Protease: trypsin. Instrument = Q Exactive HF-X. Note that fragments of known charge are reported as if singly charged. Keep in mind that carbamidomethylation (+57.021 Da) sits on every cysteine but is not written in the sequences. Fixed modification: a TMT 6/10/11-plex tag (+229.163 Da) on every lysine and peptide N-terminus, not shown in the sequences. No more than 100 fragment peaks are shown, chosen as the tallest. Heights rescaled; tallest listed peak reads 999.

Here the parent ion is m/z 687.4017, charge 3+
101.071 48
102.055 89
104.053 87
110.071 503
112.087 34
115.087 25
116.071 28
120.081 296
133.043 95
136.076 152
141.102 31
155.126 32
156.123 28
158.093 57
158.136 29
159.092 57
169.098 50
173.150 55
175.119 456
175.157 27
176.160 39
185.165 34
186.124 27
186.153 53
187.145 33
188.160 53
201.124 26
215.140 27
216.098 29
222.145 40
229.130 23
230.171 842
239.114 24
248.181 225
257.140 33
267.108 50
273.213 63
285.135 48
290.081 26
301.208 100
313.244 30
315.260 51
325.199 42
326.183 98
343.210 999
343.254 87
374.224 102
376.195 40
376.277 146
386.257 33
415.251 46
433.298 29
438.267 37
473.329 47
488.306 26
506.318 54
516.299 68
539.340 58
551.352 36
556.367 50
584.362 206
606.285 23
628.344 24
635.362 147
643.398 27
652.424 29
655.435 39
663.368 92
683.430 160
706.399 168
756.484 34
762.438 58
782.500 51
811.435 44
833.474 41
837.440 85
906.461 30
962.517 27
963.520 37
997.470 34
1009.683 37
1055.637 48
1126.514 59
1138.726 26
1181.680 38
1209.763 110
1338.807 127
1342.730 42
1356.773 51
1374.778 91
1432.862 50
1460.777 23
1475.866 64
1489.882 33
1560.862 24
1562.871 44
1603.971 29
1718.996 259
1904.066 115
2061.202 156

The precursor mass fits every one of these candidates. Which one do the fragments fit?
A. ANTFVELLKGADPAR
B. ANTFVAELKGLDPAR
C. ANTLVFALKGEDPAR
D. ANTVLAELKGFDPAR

Answer: B

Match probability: 0.99
Annotation: 102.055 [immonium E]; 112.087 [immonium R-17]; 120.081 [immonium F]; 158.093 [y1-17]; 175.119 [y1]; 229.130 [y2-17]; 230.171 [whole tag]; 273.213 [a1]; 301.208 [b1]; 325.199 [y3-18]; 326.183 [y3-17]; 343.210 [y3]; 415.251 [b2]; 488.306 [a3]; 516.299 [b3]; 628.344 [y6]; 643.398 [internal KGLD]; 663.368 [b4]; 762.438 [b5]; 833.474 [b6]; 962.517 [b7]; 1432.862 [b9]; 1489.882 [b10]